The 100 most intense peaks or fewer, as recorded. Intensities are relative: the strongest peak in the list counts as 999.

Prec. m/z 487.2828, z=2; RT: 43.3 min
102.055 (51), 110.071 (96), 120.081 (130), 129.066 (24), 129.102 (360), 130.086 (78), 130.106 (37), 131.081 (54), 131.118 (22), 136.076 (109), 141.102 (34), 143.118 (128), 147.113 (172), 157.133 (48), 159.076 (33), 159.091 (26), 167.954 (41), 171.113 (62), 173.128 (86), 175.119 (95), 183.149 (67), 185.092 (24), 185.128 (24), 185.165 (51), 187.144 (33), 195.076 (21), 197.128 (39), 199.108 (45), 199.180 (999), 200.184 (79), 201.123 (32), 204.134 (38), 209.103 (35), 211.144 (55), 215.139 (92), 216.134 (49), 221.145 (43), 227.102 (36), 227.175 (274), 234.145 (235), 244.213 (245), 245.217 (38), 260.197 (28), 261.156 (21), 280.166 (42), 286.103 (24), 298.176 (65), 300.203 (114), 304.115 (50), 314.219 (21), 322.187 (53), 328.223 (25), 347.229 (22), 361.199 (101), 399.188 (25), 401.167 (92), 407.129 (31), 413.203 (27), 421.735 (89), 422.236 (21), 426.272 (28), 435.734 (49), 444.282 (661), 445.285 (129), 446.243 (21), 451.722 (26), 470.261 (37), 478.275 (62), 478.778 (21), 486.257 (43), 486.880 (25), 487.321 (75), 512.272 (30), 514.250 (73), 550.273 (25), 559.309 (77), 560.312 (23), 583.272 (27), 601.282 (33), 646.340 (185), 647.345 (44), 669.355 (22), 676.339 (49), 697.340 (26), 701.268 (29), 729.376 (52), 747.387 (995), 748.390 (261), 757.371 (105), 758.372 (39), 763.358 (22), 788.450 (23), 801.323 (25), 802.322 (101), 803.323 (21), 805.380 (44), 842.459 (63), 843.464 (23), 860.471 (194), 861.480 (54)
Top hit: LLTSDPISK [very strong]
Modified residues: none | Formula: C43H76N10O15 | Theoretical neutral mass: 972.5492 Da | Precursor error: +1.9 ppm | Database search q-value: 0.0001 | Observed mass: 972.551 Da | Stretches of unproven order: none
Assigned peaks: y1-H2O at 129.102, y1-NH3 at 130.086, y1-H2O+i at 130.106, y1 at 147.113, internal-IS-CO at 173.128, internal-PI-CO at 183.149, internal-LT-CO at 187.144, internal-LT-H2O at 197.128, a2 at 199.180, a2+i at 200.184, internal-IS at 201.123, internal-PI at 211.144, internal-LT at 215.139, y2-H2O at 216.134, b2 at 227.175, y2 at 234.145, internal-PIS-H2O at 280.166, internal-TSD-H2O at 286.103, internal-PIS at 298.176, internal-TSD at 304.115, b3 at 328.223, y3 at 347.229, internal-TSDP at 401.167, internal-SDPI at 413.203, y8-H2O^2 at 421.735, y8-H2O^2+i at 422.236, y4-H2O at 426.272, y4 at 444.282, y4+i at 445.285, precursor-H2O^2 at 478.275, precursor-H2O^2+i at 478.778, b5-H2O at 512.272, y5 at 559.309, y5+i at 560.312, y6 at 646.340, y6+i at 647.345, y7-H2O at 729.376, y7 at 747.387, y7+i at 748.390, y8-H2O at 842.459, y8-H2O+i at 843.464, y8 at 860.471, y8+i at 861.480

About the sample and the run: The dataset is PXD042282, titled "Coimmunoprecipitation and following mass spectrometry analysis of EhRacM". The sample analysed here came from Entamoeba histolytica HM-1:IMSS. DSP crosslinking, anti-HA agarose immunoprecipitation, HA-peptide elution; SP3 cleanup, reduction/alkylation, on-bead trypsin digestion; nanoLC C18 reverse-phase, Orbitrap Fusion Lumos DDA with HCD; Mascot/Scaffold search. Sample details: strain: HM-1:IMSS; material: trophozoites; genotype: HA-EhRacM overexpression; treatment: DSP crosslinking; medium: BIS medium; extract: anti-HA co-immunoprecipitation eluate. Enzyme used for proteolysis: trypsin. MS used: Orbitrap Fusion Lumos.